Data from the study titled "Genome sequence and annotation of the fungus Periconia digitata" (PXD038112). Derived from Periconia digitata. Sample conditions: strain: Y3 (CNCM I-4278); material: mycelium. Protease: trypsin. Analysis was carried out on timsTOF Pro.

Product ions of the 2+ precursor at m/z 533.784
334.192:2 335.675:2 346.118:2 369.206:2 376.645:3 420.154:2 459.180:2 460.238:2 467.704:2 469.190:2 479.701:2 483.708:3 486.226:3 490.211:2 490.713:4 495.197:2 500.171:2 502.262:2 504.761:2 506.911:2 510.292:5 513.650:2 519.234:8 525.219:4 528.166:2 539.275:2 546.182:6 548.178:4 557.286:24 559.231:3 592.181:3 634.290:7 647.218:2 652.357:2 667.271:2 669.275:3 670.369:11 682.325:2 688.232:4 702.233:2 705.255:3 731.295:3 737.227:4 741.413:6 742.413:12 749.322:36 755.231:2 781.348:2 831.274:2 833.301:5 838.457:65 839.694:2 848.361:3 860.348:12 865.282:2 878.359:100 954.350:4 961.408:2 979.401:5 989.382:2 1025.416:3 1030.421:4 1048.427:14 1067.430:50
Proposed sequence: DLPALPPSEK [99%]
Chemical formula: C48H79N11O16; Theoretical neutral mass: 1065.5706 Da; Bond coverage: 5 of 9; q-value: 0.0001; From protein: Meiotically up-regulated protein Msb1/Mug8 domain-containing protein (PDIGIT_LOCUS4572, A0A9W4UC31); Location: 689-698; Species: Periconia digitata
Fragment assignments:
460.238	y4
510.292	b5
539.275	y5-H2O
557.286	y5
652.357	y6-H2O
670.369	y6
741.413	y7
838.457	y8